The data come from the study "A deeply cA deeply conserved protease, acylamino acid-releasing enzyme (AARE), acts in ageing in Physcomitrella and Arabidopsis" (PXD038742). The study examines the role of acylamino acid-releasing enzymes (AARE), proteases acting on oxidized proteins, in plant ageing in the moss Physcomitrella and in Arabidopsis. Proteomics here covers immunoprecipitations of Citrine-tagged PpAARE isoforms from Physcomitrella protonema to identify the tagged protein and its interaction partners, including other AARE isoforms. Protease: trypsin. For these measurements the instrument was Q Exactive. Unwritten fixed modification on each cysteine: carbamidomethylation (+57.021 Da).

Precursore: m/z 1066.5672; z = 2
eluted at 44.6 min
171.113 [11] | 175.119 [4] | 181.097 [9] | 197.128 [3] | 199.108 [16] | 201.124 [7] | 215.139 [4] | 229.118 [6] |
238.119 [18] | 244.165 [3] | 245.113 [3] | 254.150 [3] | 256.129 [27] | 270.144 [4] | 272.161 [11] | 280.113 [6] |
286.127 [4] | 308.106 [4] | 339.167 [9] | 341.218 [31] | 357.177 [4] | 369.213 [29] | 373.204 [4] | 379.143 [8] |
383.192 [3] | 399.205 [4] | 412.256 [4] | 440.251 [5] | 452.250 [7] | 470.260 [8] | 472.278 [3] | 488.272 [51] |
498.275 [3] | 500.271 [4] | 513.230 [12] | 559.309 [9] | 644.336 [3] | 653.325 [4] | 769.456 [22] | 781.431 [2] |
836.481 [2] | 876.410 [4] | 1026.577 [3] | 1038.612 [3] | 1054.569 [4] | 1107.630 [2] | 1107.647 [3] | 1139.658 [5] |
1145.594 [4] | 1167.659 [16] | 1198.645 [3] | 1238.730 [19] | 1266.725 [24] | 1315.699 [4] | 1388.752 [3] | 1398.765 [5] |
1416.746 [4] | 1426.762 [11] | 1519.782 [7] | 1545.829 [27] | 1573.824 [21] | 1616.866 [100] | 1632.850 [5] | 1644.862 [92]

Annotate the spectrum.
171.113: GI internal | 181.097: PT-H2O internal | 199.108: PT internal | 201.124: a2 | 215.139: y2-H2O | 229.118: b2 | 238.119: PTG-H2O internal | 256.129: PTG internal | 270.144: APT internal | 272.161: y3-H2O | 280.113: CF-CO internal | 308.106: CF internal | 369.213: PTGL internal | 379.143: CFA internal | 399.205: PGML internal | 470.260: y5-H2O | 472.278: a5 | 488.272: y5 | 498.275: PGMLV internal | 500.271: b5 | 559.309: y6 | 769.456: b7 | 1026.577: a10 | 1054.569: b10 | 1139.658: a11 | 1167.659: b11 | 1238.730: a12 | 1266.725: b12 | 1398.765: a13 | 1426.762: b13 | 1519.782: y14 | 1545.829: a14 | 1573.824: b14 | 1616.866: a15 | 1632.850: y15 | 1644.862: b15

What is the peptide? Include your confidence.
VETGIIRPGMLVCFAPTGLT [0.99]

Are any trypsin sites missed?
It has none.

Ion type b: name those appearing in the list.
b2, b5, b7, b10, b11, b12, b13, b14 and b15.

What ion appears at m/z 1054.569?
m/z: 1054.569 | Ion: b10 | Description: the first 10 residues (VETGIIRPGM), charge 1+

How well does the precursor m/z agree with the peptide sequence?
Theory gives m/z 1066.5658; the error is then +1.3 ppm.